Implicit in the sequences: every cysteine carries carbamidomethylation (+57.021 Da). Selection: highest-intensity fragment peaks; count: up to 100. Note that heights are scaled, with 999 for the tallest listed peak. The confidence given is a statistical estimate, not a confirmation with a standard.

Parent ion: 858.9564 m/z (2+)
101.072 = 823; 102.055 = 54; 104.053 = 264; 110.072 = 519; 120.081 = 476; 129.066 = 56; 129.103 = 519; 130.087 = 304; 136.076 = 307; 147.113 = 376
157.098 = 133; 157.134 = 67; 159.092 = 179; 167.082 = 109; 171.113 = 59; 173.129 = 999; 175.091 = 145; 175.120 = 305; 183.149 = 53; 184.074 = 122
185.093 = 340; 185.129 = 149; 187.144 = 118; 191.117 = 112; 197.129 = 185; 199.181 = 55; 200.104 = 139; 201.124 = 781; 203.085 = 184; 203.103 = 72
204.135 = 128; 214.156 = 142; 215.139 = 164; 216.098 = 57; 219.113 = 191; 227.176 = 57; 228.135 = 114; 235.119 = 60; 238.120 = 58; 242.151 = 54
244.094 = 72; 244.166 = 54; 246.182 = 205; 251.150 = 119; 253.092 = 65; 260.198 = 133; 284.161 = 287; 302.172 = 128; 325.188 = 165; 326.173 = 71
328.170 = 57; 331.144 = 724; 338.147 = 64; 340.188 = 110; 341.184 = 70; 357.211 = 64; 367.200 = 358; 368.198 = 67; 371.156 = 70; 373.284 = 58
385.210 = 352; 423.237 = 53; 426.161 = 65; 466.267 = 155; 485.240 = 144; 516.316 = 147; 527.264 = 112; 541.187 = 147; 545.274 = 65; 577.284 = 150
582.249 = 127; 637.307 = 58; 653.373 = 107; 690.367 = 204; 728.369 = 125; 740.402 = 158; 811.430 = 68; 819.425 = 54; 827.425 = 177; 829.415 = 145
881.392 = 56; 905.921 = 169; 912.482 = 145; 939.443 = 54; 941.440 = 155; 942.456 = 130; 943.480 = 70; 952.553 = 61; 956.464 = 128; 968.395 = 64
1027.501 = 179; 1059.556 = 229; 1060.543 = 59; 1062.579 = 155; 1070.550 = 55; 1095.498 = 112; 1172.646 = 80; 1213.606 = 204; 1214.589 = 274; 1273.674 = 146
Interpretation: MAQITIFTASHALQGK
Chance of being right: 99%
Modified residues: none | Calculated monoisotopic mass: 1715.9029 Da | Precursor mass error: -2.7 ppm | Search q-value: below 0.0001
Peak assignments:
147.113 → y(1)
204.135 → y(2)
516.316 → y(5)
653.373 → y(6)
740.402 → y(7)
811.430 → y(8)
912.482 → y(9)
1059.556 → y(10)
1172.646 → y(11)
1273.674 → y(12)
203.085 → b(2)
331.144 → b(3)
545.274 → b(5)
129.103 → y(1)-H2O
130.087 → y(1)-NH3
527.264 → b(5)-H2O
175.091 → a(2)
101.072 → imm. Q
104.053 → imm. M
110.072 → imm. H
120.081 → imm. F

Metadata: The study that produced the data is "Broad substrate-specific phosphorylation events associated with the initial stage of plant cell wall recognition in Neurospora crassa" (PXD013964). Organism(s): Neurospora crassa. Sample conditions: strain: FGSC 2489; genotype: wild type; medium: Vogel's salts, pre-grown on 2% sucrose; treatment: D-xylose; dose: 2 mM; time: 2 minute. Peptides were produced with trypsin as the protease. Spectra were acquired on Q Exactive.